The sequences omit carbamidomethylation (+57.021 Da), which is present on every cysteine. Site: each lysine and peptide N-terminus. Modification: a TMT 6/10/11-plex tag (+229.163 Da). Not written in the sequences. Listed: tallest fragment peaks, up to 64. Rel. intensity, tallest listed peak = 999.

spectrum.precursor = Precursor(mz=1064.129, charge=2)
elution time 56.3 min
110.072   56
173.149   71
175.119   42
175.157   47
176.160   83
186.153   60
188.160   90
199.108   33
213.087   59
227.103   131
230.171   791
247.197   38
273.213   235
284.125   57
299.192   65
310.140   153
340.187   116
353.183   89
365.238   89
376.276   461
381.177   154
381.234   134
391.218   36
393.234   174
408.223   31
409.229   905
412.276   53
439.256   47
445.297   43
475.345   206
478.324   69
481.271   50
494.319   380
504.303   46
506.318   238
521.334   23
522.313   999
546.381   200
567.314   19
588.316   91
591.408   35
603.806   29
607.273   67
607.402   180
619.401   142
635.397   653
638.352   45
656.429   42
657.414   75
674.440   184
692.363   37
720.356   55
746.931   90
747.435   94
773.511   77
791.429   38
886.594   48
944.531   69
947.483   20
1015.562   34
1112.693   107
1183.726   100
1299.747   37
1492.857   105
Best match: unknown
Neutral mass: 2126.243 Da

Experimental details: The sample comes from Mus musculus. The sample: strain: C57BL/6 background; material: tibialis anterior muscle; health: mixed: healthy and Duchenne muscular dystrophy models; time: 80 weeks of age; multiplexed genotypes: wild type, mdx, mdx52 (3 mice each); fraction: IEF fraction 39. The digest was prepared with trypsin. The fragmentation method was HCD, and the measurements were made on Q Exactive.